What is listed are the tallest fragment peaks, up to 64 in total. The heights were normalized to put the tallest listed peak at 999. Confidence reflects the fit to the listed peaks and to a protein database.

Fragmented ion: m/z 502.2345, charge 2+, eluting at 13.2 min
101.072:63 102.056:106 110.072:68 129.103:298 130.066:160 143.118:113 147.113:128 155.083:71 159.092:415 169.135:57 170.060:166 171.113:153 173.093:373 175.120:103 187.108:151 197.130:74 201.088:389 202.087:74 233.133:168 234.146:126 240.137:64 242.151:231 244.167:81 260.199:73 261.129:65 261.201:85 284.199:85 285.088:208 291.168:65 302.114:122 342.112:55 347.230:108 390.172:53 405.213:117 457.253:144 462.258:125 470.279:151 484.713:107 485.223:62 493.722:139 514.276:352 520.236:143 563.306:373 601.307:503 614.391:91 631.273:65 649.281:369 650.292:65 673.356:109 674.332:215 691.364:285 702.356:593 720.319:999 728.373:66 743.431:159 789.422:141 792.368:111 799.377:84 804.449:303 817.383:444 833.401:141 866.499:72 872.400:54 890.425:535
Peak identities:
- 175.120: y1
- 457.253: y5
- 514.276: y6
- 601.307: y7
- 702.356: y8
- 817.383: y9
- 302.114: b2
- 799.377: y9-H2O
- 493.722: precursor-NH3(2+)
- 159.092: imm(W)
Match: WDTSGGGPAR (99%)
Modified residues: none | Elemental formula: C42H62N14O15 | Monoisotopic mass: 1002.4519 Da | Intensity explained: 25% | Cleavages seen: 6 of 9 | Precursor neutral mass: 1002.454 Da | Order taken from the database: G6-A9
Likely interfering peptide: LGIAEDNSGK (2+), giving y1 147.113, b2 171.113, b3 284.199, y3 291.168, y4 405.213, y5 520.236, y6 649.281, y7 720.319, y8 833.401, y9 890.425

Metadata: Source organism: Desulfofundulus sp. TPOSR. Digestion enzyme: trypsin. Spectra were recorded on Orbitrap Exploris 480 using HCD fragmentation.